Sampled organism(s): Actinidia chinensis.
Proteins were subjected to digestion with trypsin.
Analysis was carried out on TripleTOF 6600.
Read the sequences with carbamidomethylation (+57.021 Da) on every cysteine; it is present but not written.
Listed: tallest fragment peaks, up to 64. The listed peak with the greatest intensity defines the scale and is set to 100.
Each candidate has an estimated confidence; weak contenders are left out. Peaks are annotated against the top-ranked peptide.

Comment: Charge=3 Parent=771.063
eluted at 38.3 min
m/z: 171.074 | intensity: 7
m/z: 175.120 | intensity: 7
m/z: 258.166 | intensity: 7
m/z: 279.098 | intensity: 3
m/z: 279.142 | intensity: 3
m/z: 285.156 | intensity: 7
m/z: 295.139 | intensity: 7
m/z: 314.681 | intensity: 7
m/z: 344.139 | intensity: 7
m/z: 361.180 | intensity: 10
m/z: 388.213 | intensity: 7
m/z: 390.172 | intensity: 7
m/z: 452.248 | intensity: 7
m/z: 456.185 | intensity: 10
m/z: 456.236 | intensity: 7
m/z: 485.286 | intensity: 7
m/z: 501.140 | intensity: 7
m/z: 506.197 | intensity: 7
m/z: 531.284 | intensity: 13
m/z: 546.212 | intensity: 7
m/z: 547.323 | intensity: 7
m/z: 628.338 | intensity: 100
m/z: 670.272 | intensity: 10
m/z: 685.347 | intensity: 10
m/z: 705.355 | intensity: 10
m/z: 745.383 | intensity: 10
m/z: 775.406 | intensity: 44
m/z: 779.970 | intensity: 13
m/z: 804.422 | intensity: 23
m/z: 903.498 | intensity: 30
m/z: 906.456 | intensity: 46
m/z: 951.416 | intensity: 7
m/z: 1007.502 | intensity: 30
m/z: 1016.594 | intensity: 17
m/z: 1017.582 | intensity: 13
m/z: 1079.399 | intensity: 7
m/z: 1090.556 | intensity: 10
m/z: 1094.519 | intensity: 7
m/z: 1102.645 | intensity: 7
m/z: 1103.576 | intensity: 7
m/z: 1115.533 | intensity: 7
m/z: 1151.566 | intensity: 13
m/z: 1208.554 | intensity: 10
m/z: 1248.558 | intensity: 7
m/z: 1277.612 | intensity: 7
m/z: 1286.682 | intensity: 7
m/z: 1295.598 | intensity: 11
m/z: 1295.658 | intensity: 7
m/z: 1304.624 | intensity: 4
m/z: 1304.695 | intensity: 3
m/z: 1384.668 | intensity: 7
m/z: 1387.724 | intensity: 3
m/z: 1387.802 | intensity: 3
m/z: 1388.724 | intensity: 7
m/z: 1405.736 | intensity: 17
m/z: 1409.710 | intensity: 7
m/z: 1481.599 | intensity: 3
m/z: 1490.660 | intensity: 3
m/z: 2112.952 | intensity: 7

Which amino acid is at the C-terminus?
It is arginine (R).

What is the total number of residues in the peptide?
Residue count: 22.

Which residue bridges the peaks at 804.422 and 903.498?
The difference is 99.076, which corresponds to valine (V), residue mass 99.068.

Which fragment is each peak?
- 175.12: y1 +R
- 361.18: y3 +AD
- 531.28: y5 +GI
- 628.34: y6 +P
- 775.41: y7 +F
- 388.21: y7++
- 906.46: y8 +M
- 1007.50: y9 +T
- 1094.52: y10 +S
- 1151.57: y11 +G
- 1208.55: y12 +G
- 1295.60: y13 +S
- 804.42: b7
- 903.50: b8 +V
- 452.25: b8++
- 1016.59: b9 +L
- 1304.70: b13
- 1405.74: b14 +T
- 1277.61: y13-H2O
- 745.38: y15-H2O++
- 1286.68: b13-H2O
- 1387.72: b14-H2O
- 1388.72: b14-NH3
- 285.16: GNI internal

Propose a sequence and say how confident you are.
KDLYGNIVLSGGSTMFPGIADR
Conf.: firm
Other candidates: none in contention

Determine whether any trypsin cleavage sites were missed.
The peptide has 1, after K1.

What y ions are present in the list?
y1, y3, y5, y6, y7, y8, y9, y10, y11, y12 and y13.

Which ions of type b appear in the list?
b7, b8, b9, b13 and b14.